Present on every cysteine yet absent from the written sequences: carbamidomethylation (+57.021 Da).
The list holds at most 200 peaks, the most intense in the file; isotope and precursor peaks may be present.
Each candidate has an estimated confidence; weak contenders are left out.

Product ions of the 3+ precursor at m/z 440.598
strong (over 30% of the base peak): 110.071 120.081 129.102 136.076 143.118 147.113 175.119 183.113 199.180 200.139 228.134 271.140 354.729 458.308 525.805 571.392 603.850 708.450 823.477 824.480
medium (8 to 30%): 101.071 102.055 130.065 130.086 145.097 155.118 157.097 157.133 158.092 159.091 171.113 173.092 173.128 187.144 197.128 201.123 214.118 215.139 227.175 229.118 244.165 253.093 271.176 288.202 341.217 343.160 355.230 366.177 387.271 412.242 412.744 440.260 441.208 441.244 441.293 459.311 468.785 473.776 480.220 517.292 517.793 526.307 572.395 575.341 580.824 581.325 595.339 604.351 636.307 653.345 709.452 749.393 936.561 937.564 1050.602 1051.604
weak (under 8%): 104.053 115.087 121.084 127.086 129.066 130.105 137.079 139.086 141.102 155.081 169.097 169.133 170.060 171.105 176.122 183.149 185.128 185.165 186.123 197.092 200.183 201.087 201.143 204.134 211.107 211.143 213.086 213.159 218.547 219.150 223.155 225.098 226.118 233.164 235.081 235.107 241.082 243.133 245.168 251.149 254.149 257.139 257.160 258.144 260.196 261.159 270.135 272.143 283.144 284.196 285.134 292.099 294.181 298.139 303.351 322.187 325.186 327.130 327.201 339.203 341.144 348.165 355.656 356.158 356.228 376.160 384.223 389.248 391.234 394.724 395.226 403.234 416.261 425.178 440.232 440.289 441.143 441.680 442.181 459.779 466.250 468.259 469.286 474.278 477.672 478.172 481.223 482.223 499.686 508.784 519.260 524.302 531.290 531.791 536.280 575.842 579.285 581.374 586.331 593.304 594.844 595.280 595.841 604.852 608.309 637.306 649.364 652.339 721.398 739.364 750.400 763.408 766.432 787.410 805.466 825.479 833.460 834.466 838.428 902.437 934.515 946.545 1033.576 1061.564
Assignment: LGVNIDHIAVLR [0.99]
Formula: C59H102N18O16 | Matched intensity: 62% | Backbone bonds with an ion: 11 of 11 | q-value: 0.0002 | Neutral mass: 1318.772 Da | Residues the ladder does not order: none
Fragment annotation:
175.12 → y1+
288.20 → y2+
387.27 → y3+
458.31 → y4+
571.39 → y5+
708.45 → y6+
354.73 → y6++
823.48 → y7+
412.24 → y7++
936.56 → y8+
468.79 → y8++
1050.60 → y9+
525.81 → y9++
575.34 → y10++
603.85 → y11++
171.11 → b2+
384.22 → b4+
749.39 → b7+
158.09 → y1-NH3+
271.18 → y2-NH3+
805.47 → y7-H2O+
403.23 → y7-H2O++
459.78 → y8-H2O++
1033.58 → y9-NH3+
517.29 → y9-NH3++
594.84 → y11-H2O++
595.34 → y11-NH3++
143.12 → a2+
356.23 → a4+
721.40 → a7+
129.10 → GV-CO internal
157.10 → GV internal
157.13 → IA-CO internal
185.13 → IA internal
185.17 → VL-CO internal
186.12 → VN-CO internal
200.14 → NI-CO internal
201.12 → ID-CO internal
213.16 → VL internal
214.12 → VN internal
223.16 → HI-CO internal
225.10 → DH-CO internal
228.13 → NI internal
229.12 → ID internal
251.15 → HI internal
253.09 → DH internal
271.14 → GVN internal
284.20 → IAV internal
322.19 → HIA internal
327.20 → VNI internal
343.16 → NID internal
366.18 → IDH internal
480.22 → NIDH internal
110.07 → immonium H
130.11 → GV-CO internal 13C
176.12 → y1+ 13C
272.14 → GVN internal 13C
355.23 → y6++ 13C
412.74 → y7++ 13C
459.31 → y4+ 13C
469.29 → y8++ 13C
481.22 → NIDH internal 13C
517.79 → y9-NH3++ 13C
526.31 → y9++ 13C
572.40 → y5+ 13C
575.84 → y10++ 13C
595.84 → y11-NH3++ 13C
604.35 → y11++ 13C
604.85 → y11++ 13C2
709.45 → y6+ 13C
750.40 → b7+ 13C
824.48 → y7+ 13C
825.48 → y7+ 13C2
937.56 → y8+ 13C
1051.60 → y9+ 13C

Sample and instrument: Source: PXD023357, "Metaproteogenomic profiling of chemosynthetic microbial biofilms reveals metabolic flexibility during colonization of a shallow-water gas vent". Sample conditions: organism: microbial mat metagenome (Epsilon- and Gammaproteobacteria); material: filamentous microbial biofilm; setting: shallow-water marine gas vent, about 3 m depth; extract: total protein, Laemmli buffer and urea, in-gel trypsin digest; method: label-free nanoLC-MS/MS, C18, Q Exactive HF, data-dependent acquisition. The peptides result from digestion with trypsin.